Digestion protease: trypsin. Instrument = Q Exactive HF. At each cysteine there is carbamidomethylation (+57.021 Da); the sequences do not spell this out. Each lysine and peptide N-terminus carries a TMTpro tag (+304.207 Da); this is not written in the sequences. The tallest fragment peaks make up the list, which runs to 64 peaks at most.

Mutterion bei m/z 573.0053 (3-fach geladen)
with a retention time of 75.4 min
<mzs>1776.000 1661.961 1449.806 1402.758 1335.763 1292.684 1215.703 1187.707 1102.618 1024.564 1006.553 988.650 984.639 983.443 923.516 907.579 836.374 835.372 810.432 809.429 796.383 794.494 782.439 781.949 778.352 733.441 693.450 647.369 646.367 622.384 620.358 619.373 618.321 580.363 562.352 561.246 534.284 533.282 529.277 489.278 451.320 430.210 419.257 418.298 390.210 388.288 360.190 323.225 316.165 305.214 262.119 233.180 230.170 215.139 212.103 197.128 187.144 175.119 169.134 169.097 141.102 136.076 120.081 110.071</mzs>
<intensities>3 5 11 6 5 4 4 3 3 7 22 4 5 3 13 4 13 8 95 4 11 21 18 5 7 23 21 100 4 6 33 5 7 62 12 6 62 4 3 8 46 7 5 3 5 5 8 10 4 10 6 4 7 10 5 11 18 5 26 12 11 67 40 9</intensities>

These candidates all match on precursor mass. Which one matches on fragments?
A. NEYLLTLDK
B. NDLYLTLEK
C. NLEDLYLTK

Candidate B, NDLYLTLEK.

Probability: 0.99
Fragment matches: imm. Y (136.08), int LT-CO (187.14), int LT-H2O (197.13), int LT (215.14), intact tag (305.21), b1 (419.26), y1 (451.32), b2 (534.28), y2-H2O (562.35), y2 (580.36), a3 (619.37), b3 (647.37), y3 (693.45), a4 (782.44), y4 (794.49), b4 (810.43), y5 (907.58), b5 (923.52), b6-H2O (1006.55), b6 (1024.56)